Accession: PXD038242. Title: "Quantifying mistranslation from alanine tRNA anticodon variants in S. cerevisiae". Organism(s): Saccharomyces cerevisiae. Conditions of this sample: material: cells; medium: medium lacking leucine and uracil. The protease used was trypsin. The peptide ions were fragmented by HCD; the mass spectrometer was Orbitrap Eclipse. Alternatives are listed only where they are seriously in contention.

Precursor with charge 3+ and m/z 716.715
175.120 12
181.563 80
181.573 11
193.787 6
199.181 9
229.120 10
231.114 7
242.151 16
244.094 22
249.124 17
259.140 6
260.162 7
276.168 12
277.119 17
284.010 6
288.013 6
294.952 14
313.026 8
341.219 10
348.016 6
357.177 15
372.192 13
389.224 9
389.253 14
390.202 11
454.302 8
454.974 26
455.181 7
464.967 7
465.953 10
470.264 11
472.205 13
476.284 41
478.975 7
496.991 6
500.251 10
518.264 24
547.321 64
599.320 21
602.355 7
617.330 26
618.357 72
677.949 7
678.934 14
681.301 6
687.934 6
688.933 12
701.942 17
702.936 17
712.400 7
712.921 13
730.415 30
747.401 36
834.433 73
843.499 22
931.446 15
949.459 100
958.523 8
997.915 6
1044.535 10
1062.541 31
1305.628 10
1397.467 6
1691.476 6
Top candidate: EFLQVLIDQLDSEAASITR (0.99)
Modified residues: none; Molecular formula: C94H154N24O33; Monoisotopic mass: 2147.1110 Da; Intensity explained: 70%; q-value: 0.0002; Precursor neutral mass: 2147.123 Da; Order not fixed by the main ion series: E1-F2
Ions assigned:
m/z 175.120: y1 +R
m/z 276.168: y2 +T
m/z 389.253: y3 +I
m/z 476.284: y4 +S
m/z 547.321: y5 +A
m/z 618.357: y6 +A
m/z 747.401: y7 +E
m/z 834.433: y8 +S
m/z 949.459: y9 +D
m/z 1062.541: y10 +L
m/z 1305.628: y12 +DQ
m/z 277.119: b2 +EF
m/z 390.202: b3 +L
m/z 518.264: b4 +Q
m/z 617.330: b5 +V
m/z 730.415: b6 +L
m/z 843.499: b7 +I
m/z 958.523: b8 +D
m/z 259.140: y2-NH3
m/z 931.446: y9-H2O
m/z 1044.535: y10-H2O
m/z 372.192: b3-H2O
m/z 500.251: b4-H2O
m/z 599.320: b5-H2O
m/z 712.400: b6-H2O
m/z 249.124: a2
m/z 229.120: internal ID
m/z 242.151: internal LQ
m/z 244.094: internal DQ
m/z 341.219: internal LQV
m/z 357.177: internal IDQ
m/z 454.302: internal LQVL
m/z 470.264: internal LIDQ
m/z 472.205: internal DQLD